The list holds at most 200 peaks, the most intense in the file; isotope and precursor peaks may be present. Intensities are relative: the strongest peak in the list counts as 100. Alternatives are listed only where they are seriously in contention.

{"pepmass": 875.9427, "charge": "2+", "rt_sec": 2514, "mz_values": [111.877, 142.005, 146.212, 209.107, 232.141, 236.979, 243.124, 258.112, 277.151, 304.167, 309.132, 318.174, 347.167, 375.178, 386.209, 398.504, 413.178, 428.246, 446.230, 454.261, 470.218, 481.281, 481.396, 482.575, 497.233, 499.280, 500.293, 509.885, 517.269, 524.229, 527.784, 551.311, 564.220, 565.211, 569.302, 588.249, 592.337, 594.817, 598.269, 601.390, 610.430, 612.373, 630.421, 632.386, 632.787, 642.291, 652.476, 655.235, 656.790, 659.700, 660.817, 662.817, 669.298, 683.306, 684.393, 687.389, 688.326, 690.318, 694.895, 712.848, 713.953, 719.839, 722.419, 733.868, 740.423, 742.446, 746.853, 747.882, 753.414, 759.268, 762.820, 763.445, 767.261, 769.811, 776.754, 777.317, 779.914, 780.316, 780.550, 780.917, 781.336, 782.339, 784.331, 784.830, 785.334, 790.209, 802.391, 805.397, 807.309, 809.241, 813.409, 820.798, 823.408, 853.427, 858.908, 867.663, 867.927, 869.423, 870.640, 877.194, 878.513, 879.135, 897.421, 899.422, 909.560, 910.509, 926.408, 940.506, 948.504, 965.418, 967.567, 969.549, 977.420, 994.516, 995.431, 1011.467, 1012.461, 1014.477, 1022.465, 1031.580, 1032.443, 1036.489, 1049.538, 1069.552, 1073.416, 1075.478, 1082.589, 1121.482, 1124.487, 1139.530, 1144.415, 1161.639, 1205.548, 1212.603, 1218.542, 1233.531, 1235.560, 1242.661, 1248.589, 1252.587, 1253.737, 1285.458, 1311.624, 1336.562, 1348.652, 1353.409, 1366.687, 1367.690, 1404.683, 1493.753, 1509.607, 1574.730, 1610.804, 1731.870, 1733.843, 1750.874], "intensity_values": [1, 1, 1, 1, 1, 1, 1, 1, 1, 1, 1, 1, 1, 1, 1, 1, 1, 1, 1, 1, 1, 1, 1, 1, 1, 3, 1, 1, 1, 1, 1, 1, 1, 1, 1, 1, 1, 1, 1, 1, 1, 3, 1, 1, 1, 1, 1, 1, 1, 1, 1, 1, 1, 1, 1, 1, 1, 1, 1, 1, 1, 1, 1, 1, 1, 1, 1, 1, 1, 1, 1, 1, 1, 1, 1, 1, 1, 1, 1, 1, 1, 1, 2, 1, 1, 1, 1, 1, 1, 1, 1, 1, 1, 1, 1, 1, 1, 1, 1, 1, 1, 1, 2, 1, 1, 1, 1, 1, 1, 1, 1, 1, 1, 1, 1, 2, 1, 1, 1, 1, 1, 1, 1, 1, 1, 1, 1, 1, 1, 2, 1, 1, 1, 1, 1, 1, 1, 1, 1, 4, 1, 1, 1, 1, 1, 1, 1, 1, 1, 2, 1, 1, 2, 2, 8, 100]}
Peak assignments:
m/z 232.141: y2
m/z 347.167: y3
m/z 598.269: y5
m/z 669.298: y6
m/z 784.331: y7
m/z 897.421: y8
m/z 1011.467: y9
m/z 1139.530: y10
m/z 1252.587: y11
m/z 1493.753: y13
m/z 258.112: b3
m/z 386.209: b4
m/z 499.280: b5
m/z 612.373: b6
m/z 740.423: b7
m/z 967.567: b9
m/z 1082.589: b10
m/z 497.233: y9-H2O++
m/z 1235.560: y11-NH3
m/z 1348.652: y12-NH3
m/z 481.281: b5-H2O
m/z 722.419: b7-H2O
m/z 785.334: y7 M+1
Likeliest peptide: AADKLIQNLDANHDGR (high)
Modified residues: none; Error: -2.8 ppm; Explained intensity: 15%; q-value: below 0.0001; Precursor neutral mass: 1749.871 Da; Stretches of unproven order: A1-D3, N12-H13, G15-R16

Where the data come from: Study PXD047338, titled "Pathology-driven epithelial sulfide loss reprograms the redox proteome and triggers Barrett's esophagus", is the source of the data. Origin (species): Homo sapiens. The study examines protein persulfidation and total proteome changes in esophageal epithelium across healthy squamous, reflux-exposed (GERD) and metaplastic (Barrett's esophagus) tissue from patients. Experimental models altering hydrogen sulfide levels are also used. Digest: trypsin. Measurements were performed with timsTOF Pro 2 as the instrument.